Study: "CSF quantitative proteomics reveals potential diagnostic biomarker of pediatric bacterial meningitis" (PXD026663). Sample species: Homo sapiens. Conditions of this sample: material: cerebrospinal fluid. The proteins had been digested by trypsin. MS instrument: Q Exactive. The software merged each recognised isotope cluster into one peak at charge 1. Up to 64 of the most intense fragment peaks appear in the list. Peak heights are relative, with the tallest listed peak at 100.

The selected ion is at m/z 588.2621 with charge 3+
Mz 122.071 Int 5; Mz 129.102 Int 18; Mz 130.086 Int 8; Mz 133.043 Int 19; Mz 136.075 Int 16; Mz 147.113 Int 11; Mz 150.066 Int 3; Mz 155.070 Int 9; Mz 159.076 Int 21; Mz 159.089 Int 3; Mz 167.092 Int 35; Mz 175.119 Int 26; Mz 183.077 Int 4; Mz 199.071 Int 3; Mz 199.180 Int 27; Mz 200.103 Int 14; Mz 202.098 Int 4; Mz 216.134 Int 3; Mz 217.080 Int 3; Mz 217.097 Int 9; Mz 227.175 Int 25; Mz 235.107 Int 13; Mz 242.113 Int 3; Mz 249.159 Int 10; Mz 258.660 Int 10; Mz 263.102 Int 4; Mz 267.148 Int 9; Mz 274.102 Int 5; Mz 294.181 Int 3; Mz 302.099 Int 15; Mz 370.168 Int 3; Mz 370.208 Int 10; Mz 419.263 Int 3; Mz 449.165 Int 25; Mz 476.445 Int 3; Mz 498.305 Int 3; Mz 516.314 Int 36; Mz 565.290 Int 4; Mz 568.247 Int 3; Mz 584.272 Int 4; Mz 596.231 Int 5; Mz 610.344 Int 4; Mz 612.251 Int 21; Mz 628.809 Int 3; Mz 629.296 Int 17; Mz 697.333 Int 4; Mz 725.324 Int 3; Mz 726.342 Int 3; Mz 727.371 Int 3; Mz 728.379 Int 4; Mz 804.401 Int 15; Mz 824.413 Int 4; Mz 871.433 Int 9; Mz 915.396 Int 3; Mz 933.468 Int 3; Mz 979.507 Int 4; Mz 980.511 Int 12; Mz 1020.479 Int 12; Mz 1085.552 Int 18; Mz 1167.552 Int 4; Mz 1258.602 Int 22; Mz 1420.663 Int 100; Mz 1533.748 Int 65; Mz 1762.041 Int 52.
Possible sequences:
* FDE[Carbamidomethyl]FFSEGC[Carbamidomethyl]APGSKK (0.50)
* [Carbamidomethyl]-FDEFFSEGC[Carbamidomethyl]APGSKK (0.25)
Neutral mass: 1761.764 Da
Fragment annotation for the leading candidate:
Mz 122.071 Int 5 ?; Mz 129.102 Int 18 y1-H2O; Mz 130.086 Int 8 y1-NH3; Mz 133.043 Int 19 imm C(cam); Mz 136.075 Int 16 ?; Mz 147.113 Int 11 y1; Mz 150.066 Int 3 ?; Mz 155.070 Int 9 ?; Mz 159.076 Int 21 ?; Mz 159.089 Int 3 ?; Mz 167.092 Int 35 ?; Mz 175.119 Int 26 ?; Mz 183.077 Int 4 ?; Mz 199.071 Int 3 ?; Mz 199.180 Int 27 ?; Mz 200.103 Int 14 ?; Mz 202.098 Int 4 ?; Mz 216.134 Int 3 ?; Mz 217.080 Int 3 ?; Mz 217.097 Int 9 ?; Mz 227.175 Int 25 ?; Mz 235.107 Int 13 a2; Mz 242.113 Int 3 ?; Mz 249.159 Int 10 ?; Mz 258.660 Int 10 y5 2+; Mz 263.102 Int 4 b2; Mz 267.148 Int 9 ?; Mz 274.102 Int 5 ?; Mz 294.181 Int 3 y6 2+; Mz 302.099 Int 15 ?; Mz 370.168 Int 3 ?; Mz 370.208 Int 10 ?; Mz 419.263 Int 3 y4; Mz 449.165 Int 25 b3; Mz 476.445 Int 3 ?; Mz 498.305 Int 3 y5-H2O; Mz 516.314 Int 36 y5; Mz 565.290 Int 4 ?; Mz 568.247 Int 3 ?; Mz 584.272 Int 4 y11 2+; Mz 596.231 Int 5 b4; Mz 610.344 Int 4 ?; Mz 612.251 Int 21 ?; Mz 628.809 Int 3 ?; Mz 629.296 Int 17 ?; Mz 697.333 Int 4 ?; Mz 725.324 Int 3 ?; Mz 726.342 Int 3 ?; Mz 727.371 Int 3 ?; Mz 728.379 Int 4 ?; Mz 804.401 Int 15 y8; Mz 824.413 Int 4 ?; Mz 871.433 Int 9 ?; Mz 915.396 Int 3 ?; Mz 933.468 Int 3 ?; Mz 979.507 Int 4 ?; Mz 980.511 Int 12 ?; Mz 1020.479 Int 12 y10; Mz 1085.552 Int 18 ?; Mz 1167.552 Int 4 y11; Mz 1258.602 Int 22 ?; Mz 1420.663 Int 100 ?; Mz 1533.748 Int 65 ?; Mz 1762.041 Int 52 ?.